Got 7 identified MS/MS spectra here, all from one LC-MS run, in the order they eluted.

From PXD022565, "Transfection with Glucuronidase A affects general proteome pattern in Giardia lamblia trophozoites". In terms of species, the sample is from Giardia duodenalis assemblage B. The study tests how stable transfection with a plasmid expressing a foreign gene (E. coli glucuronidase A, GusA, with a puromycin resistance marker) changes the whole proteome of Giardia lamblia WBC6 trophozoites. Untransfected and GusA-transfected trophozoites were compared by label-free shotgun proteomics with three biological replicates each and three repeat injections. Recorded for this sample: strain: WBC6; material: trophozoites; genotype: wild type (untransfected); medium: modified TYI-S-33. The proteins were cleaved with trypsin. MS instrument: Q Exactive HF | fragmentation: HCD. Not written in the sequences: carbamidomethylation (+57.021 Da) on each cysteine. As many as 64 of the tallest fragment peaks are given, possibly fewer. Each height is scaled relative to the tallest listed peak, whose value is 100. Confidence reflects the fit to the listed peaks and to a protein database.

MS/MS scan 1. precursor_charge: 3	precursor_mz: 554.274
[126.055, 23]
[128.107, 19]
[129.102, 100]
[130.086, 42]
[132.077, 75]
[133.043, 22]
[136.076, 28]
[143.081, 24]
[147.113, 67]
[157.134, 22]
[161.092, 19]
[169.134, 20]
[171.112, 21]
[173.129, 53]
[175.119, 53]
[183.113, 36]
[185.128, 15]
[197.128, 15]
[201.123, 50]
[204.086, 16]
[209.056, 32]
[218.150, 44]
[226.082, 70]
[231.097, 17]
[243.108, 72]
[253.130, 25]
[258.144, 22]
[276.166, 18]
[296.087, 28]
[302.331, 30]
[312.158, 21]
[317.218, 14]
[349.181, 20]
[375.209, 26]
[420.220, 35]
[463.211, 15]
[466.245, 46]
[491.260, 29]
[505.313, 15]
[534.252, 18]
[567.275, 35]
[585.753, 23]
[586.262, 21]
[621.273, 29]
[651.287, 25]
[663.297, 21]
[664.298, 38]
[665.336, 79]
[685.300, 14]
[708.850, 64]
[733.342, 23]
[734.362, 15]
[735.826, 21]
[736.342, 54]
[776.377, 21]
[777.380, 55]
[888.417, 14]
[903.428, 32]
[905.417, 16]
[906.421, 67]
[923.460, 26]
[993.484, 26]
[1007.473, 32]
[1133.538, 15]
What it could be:
* NQSPVSDERAEEVAK with an M+2 precursor - 99%
Modifications: none
Molecular formula: C67H111N21O28
Calculated mass: 1657.7907 Da
Intensity explained: 34%
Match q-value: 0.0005
Assigned peaks: 129.102 [y1-18], 665.336 [y12^2+], 243.108 [b2], 226.082 [b2-17], 147.113 [y1], 708.850 [y13^2+], 201.123 [y2-17], 466.245 [y8^2+], 218.150 [y2], 130.086 [y1-17], 567.275 [y10^2+], 1133.538 [y10], 317.218 [y3]

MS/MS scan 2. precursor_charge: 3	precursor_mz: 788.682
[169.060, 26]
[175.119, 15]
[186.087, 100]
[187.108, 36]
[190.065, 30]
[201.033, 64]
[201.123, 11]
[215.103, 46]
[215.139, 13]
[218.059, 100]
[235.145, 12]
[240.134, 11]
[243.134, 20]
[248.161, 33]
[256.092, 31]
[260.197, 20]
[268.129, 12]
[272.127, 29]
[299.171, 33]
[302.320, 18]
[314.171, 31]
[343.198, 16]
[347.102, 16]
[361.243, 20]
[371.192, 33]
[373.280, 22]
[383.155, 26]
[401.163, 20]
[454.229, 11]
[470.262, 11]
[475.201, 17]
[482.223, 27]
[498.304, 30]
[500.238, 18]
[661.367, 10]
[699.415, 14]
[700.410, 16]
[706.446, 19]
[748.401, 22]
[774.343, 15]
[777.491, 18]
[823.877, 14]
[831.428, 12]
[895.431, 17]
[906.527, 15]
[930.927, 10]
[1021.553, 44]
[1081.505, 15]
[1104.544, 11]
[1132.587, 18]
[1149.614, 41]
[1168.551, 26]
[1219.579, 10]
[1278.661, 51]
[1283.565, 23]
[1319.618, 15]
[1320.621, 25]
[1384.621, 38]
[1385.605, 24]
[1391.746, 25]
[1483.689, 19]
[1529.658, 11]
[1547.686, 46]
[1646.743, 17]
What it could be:
* GCEGVDVVYTDSWM[+15.9949]SYHITK with an M+1 precursor - 99%
Modifications: oxidation on M14
Molecular formula: C103H151N25O35S2
Calculated mass: 2362.0246 Da
Intensity explained: 40%
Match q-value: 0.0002
Assigned peaks: 218.059 [b2], 1547.686 [y12], 1384.621 [y11], 371.192 [internal GVDV], 248.161 [y2], 314.171 [internal VDV], 498.304 [y4], 190.065 [a2], 1168.551 [y9], 1320.621 [y11-64], 1283.565 [y10], 748.401 [y6], 361.243 [y3], 401.163 [internal EGVD], 1483.689 [y12-64], 1646.743 [y13], 895.431 [y7], 347.102 [b3], 774.343 [y12^2+], 1081.505 [y8], 823.877 [y13^2+], 1104.544 [y9-64], 1529.658 [y12-18], 661.367 [y5], 1219.579 [y10-64], 930.927 [y15^2+]

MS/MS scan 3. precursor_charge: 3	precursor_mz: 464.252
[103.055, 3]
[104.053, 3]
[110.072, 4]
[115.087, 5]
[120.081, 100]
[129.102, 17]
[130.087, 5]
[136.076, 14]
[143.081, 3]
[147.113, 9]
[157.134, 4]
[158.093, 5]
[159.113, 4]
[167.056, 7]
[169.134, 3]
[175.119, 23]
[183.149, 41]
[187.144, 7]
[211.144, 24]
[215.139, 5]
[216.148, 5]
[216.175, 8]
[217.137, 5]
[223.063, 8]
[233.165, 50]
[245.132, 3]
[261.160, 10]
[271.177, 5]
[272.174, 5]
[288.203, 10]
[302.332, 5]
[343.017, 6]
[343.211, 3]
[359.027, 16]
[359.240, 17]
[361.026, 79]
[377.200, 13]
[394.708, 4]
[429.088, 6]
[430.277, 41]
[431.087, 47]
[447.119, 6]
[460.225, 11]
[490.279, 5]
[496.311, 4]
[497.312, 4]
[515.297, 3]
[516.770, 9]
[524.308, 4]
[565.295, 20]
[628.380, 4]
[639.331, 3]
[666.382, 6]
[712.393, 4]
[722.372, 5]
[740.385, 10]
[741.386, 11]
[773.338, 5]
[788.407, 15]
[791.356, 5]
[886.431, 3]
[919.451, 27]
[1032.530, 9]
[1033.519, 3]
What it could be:
* FLPLMCIRPDK with an M+1 precursor - 99%
Modifications: only the fixed ones
Molecular formula: C63H104N16O15S2
Calculated mass: 1388.7308 Da
Intensity explained: 38%
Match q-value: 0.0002
Assigned peaks: 120.081 [Imm-F], 233.165 [a2], 919.451 [y7], 565.295 [y9^2+], 129.102 [y1-18], 788.407 [y6], 377.200 [y9^3+], 460.225 [y7^2+], 261.160 [b2], 147.113 [y1], 1032.530 [y8], 516.770 [y8^2+], 130.087 [y1-17], 628.380 [y5], 394.708 [y6^2+], 515.297 [y4], 104.053 [Imm-M]

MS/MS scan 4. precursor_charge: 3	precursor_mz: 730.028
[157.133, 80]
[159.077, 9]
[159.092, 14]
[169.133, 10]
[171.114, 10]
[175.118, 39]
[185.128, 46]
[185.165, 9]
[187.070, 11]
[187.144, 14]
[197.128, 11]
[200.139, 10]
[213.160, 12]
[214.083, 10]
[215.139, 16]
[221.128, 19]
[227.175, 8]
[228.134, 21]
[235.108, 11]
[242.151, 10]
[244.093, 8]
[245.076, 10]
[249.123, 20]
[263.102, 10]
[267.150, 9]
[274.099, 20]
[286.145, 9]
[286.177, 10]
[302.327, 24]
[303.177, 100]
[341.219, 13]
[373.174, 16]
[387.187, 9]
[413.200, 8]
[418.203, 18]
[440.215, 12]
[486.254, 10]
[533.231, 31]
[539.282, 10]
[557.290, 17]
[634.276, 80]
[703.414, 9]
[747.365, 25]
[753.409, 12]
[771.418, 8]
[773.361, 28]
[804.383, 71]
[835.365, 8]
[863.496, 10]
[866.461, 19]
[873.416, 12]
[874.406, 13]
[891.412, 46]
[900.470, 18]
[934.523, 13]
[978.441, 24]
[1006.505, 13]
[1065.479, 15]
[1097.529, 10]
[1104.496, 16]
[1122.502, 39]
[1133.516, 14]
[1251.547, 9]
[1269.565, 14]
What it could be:
* ALTGDVITFFGSSSGLTDDQR with an M+1 precursor - 99%
Modifications: none
Molecular formula: C94H147N25O35
Calculated mass: 2186.0491 Da
Intensity explained: 72%
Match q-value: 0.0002
Assigned peaks: 303.177 [y2], 634.276 [y5], 157.133 [a2], 804.383 [y7], 891.412 [y8], 185.128 [b2], 175.118 [y1], 1122.502 [y11], 533.231 [y4], 747.365 [y6], 978.441 [y9], 249.123 [internal TF], 221.128 [internal TF-28], 418.203 [y3], 900.470 [b9-18], 557.290 [b6], 373.174 [internal TGDV], 1104.496 [y11-18], 215.139 [internal LT], 1065.479 [y10], 187.144 [internal LT-28], 1269.565 [y12], 873.416 [y8-18], 440.215 [b5-18], 213.160 [internal VI], 753.409 [b8-18], 197.128 [internal LT-18], 286.177 [b3], 539.282 [b6-18], 171.114 [internal GL], 185.165 [internal VI-28], 1251.547 [y12-18], 387.187 [internal LTGD], 159.077 [internal TG], 244.093 [internal DQ], 771.418 [b8]

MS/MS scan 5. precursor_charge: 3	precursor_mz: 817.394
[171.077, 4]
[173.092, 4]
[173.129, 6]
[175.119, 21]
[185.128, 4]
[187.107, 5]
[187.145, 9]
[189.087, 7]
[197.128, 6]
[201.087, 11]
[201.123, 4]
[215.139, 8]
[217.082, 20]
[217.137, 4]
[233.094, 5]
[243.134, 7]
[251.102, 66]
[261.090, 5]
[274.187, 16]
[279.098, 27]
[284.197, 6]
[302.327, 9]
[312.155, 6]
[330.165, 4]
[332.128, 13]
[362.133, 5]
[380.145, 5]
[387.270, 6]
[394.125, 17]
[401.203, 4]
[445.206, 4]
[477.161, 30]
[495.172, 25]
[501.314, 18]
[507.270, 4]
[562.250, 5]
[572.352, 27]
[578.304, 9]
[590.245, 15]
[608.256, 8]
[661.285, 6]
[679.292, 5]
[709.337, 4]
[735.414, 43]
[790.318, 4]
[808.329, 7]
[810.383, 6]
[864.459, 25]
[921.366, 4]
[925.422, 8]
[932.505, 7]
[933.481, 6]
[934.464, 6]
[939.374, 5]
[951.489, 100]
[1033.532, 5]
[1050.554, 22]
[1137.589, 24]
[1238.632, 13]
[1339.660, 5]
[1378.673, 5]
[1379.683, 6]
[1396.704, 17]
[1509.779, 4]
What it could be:
* DYDTIAEMLGTTSVSEYANIVR with an M+2 precursor - 99%
Modifications: none
Molecular formula: C105H166N26O39S
Calculated mass: 2447.1526 Da
Intensity explained: 88%
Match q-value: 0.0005
Assigned peaks: 951.489 [y8], 251.102 [a2], 735.414 [y6], 477.161 [b4-18], 279.098 [b2], 572.352 [y5], 495.172 [b4], 864.459 [y7], 1137.589 [y10], 1050.554 [y9], 175.119 [y1], 217.082 [internal DT], 501.314 [y4], 1396.704 [y13], 394.125 [b3], 274.187 [y2], 590.245 [b5-18], 332.128 [internal AEM], 1238.632 [y11], 201.087 [internal AE], 187.145 [internal TI-28], 215.139 [internal TI], 608.256 [b5], 808.329 [b7], 189.087 [internal TS], 933.481 [y8-18], 661.285 [b6-18], 197.128 [internal TI-18], 1379.683 [y13-17], 934.464 [y8-17], 387.270 [y3], 312.155 [internal DTI-18], 233.094 [internal EM-28], 380.145 [internal YDT], 679.292 [b6], 261.090 [internal EM], 187.107 [internal SV], 1033.532 [y9-17], 939.374 [b8], 362.133 [internal YDT-18], 401.203 [internal DTIA], 790.318 [b7-18], 185.128 [internal IA], 171.077 [internal TS-18], 921.366 [b8-18], 1509.779 [y14], 173.092 [internal AE-28], 330.165 [internal DTI]

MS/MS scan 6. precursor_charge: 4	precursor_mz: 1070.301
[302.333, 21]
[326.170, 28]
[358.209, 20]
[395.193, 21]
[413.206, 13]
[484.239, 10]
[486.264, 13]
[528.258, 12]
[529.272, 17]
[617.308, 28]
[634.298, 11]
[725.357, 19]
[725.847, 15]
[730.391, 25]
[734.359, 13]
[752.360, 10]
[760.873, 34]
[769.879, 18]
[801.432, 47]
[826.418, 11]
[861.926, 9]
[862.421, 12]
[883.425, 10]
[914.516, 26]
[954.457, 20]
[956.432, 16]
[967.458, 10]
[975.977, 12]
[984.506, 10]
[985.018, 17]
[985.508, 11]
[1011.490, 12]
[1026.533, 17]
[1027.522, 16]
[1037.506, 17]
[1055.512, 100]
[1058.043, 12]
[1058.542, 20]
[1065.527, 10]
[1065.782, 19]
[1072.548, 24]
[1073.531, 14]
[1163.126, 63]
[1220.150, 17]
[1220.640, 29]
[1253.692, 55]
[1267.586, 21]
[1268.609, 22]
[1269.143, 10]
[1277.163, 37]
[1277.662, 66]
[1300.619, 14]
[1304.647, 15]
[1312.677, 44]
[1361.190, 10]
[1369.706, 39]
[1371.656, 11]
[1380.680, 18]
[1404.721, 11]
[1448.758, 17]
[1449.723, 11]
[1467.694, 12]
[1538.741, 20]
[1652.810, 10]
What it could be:
* VSEGRPEQATPDLSALANNPLFSQLRDDPEIIALMQNPK with an M+3 precursor - 98%
Modifications: none
Molecular formula: C185H300N52O62S
Calculated mass: 4274.1641 Da
Intensity explained: 75%
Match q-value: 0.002
Assigned peaks: 1055.512 [b10], 1277.662 [y22^2+ 13C], 1163.126 [y20^2+], 1253.692 [y11], 801.432 [y7], 1312.677 [y23^2+], 1277.163 [y22^2+], 760.873 [b15-18^2+], 326.170 [internal PDL], 617.308 [y5], 914.516 [y8], 730.391 [y6], 1072.548 [b21-17^2+], 1267.586 [b12], 358.209 [y3], 954.457 [b9], 1058.542 [y18^2+ 13C], 1538.741 [b15], 725.357 [b14-18^2+], 769.879 [b15^2+], 1380.680 [b13], 1037.506 [b10-18], 529.272 [b5], 1220.150 [y21^2+], 1027.522 [a10], 725.847 [b14-17^2+], 734.359 [b14^2+], 413.206 [internal PDLS], 486.264 [y4], 975.977 [b19^2+], 1058.043 [y18^2+], 862.421 [b17^2+ 13C], 1467.694 [b14], 528.258 [b10^2+], 1404.721 [y25^2+], 826.418 [b16^2+], 1449.723 [b14-18], 634.298 [b12^2+], 883.425 [b8], 984.506 [y17^2+], 967.458 [b19-17^2+], 484.239 [internal PDLSA], 861.926 [b17^2+]

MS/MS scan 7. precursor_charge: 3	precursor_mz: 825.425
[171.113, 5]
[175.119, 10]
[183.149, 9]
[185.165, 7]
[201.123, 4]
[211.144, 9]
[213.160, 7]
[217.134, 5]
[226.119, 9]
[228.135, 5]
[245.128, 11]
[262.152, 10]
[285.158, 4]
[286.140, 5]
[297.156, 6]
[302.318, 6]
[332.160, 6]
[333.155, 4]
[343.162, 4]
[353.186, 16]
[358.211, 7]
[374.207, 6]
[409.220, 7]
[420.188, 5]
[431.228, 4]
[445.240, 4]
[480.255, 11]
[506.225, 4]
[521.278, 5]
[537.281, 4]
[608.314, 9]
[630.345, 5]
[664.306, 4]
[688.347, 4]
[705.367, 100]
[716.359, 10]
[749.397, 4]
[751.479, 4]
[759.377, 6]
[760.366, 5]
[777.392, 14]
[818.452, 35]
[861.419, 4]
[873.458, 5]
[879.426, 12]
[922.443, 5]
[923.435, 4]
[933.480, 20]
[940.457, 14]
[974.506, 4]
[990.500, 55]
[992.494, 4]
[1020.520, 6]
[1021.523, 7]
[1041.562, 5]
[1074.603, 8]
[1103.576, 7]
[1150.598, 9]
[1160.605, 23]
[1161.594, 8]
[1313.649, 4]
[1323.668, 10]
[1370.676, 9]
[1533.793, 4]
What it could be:
* FGQSPFIYPLYGLGDLPQAFSR with an M+1 precursor - 99%
Modifications: none
Molecular formula: C119H169N27O31
Calculated mass: 2472.2478 Da
Intensity explained: 80%
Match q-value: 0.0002
Assigned peaks: 705.367 [y6], 990.500 [y9], 818.452 [y7], 1160.605 [y11], 933.480 [y8], 353.186 [y6^2+], 940.457 [b8], 777.392 [b7], 480.255 [y4], 245.128 [y2-17], 262.152 [y2], 1323.668 [y12], 175.119 [y1], 1370.676 [b12], 608.314 [y5], 183.149 [internal PL-28], 211.144 [internal PL], 226.119 [internal PQ], 1150.598 [b10], 409.220 [y3], 1103.576 [y10], 358.211 [internal PFI], 332.160 [internal SPF], 759.377 [b7-18], 374.207 [internal IYP], 297.156 [internal PQA], 420.188 [b4], 521.278 [internal PFIY], 286.140 [internal LGD], 171.113 [internal GL], 760.366 [b7-17], 922.443 [b8-18], 228.135 [internal GLG], 749.397 [a7], 1533.793 [y14], 343.162 [internal GLGD], 923.435 [b8-17], 431.228 [internal PLYG], 664.306 [b6], 688.347 [y6-17], 333.155 [b3], 1313.649 [b11]